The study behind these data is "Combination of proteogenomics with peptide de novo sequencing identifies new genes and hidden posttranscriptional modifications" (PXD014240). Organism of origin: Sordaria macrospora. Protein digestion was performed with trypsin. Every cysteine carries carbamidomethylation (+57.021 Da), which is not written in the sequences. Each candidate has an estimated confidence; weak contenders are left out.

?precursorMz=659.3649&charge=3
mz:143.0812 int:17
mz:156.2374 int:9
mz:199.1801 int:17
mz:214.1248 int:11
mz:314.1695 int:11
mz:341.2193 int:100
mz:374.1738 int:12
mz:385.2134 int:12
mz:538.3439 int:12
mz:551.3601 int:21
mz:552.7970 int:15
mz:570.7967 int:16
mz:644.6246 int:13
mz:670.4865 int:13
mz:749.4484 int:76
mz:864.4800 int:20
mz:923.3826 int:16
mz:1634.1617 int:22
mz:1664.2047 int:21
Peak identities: {"b2": 143.0812, "int AEL": 314.1695, "y3": 341.2193, "int LME": 374.1738, "b4": 385.2134, "y5": 551.3601, "y7": 749.4484, "y8": 864.4800}
Call: AAELLMELLQDPTPLPPK
Estimated probability: 0.90
Formula: C90H150N20O27S
Calculated monoisotopic mass: 1975.0700 Da
Precursor error: +1.5 ppm
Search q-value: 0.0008
Source protein: Maltose/galactoside acetyltransferase domain-containing protein (SMACR_08658, A0A8S8ZKL0)
Location: 66-83
Measured neutral mass: 1975.073 Da
Residues whose order the peaks leave open: E3-L4, L5-Q10, P12-T13, P14-L15, P16-K18